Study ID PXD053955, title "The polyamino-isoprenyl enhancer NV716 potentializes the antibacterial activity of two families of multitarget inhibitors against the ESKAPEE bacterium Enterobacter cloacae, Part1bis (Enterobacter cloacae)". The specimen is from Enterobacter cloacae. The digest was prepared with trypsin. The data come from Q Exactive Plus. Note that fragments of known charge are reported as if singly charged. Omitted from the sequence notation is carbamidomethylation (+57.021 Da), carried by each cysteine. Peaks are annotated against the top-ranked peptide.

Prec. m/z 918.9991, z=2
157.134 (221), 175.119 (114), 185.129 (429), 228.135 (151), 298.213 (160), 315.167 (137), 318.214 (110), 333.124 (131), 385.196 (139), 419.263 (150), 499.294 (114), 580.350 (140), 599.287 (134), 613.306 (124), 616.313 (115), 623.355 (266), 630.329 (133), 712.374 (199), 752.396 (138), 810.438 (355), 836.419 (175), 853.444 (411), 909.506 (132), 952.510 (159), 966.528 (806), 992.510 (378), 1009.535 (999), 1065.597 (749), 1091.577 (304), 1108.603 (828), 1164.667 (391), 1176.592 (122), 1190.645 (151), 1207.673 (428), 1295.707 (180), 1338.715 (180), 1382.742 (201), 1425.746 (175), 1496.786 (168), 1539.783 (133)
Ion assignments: y2 318.214 | y3 419.263 | y5 623.355 | y6 752.396 | y7 853.444 | y8 952.510 | y9 1009.535 | y10 1108.603 | y11 1207.673 | y12 1338.715 | y13 1425.746 | y14 1539.783 | b2 185.129 | b3 298.213 | b5 499.294 | b6 630.329 | y7-NH3 836.419 | y9-NH3 992.510 | y10-NH3 1091.577 | y11-NH3 1190.645 | b6-NH3 613.306 | b7-NH3 712.374 | a2 157.134 | internal LN 228.135 | internal LNS 315.167 | internal NSM 333.124
Peptide matches:
1. ALLNSMVVGVTEGFTK(+43.01)K [fairly high]
Mods: carbamylation on K16 | Matched intensity: 64% | Bond coverage: 13 of 16 | Measured neutral mass: 1835.984 Da | Stretches of unproven order: A1-L2, G13-F14, K16-K17